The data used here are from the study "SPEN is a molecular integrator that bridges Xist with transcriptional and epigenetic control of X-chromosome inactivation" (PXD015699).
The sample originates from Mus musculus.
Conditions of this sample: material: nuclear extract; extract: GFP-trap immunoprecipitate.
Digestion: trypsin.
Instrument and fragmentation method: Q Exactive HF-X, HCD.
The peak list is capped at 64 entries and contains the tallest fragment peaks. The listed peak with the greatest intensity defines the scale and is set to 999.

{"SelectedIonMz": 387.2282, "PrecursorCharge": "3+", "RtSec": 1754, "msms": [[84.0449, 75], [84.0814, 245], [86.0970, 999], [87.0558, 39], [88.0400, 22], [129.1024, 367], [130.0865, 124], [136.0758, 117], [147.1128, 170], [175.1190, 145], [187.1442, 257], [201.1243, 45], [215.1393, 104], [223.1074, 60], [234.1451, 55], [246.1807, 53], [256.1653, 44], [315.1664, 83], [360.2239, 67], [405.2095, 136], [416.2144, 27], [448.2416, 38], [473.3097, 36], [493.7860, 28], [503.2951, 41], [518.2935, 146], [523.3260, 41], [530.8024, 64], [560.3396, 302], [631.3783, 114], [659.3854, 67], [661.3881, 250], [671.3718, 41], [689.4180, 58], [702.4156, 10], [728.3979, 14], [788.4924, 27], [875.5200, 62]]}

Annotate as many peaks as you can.
147.1128 -> y1+ | 234.1451 -> y2+ | 448.2416 -> y4+ | 689.4180 -> y6+ | 788.4924 -> y7+ | 875.5200 -> y8+ | 530.8024 -> y10++ | 130.0865 -> y1-NH3+ | 493.7860 -> y9-NH3++ | 129.1024 -> a2+ | 315.1664 -> internal QSV | 84.0449 -> immonium Q-NH3 | 84.0814 -> immonium K-NH3 | 86.0970 -> immonium L/I | 88.0400 -> immonium D

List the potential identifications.
VGQSVLKDVSK
Estimated confidence: firm
Further peaks fit a co-eluting peptide: LTSLNVK/2 at m/z 387.74, with 215.1393 -> b2+ | 246.1807 -> y2+ | 360.2239 -> y3+ | 473.3097 -> y4+ | 560.3396 -> y5+ | 661.3881 -> y6+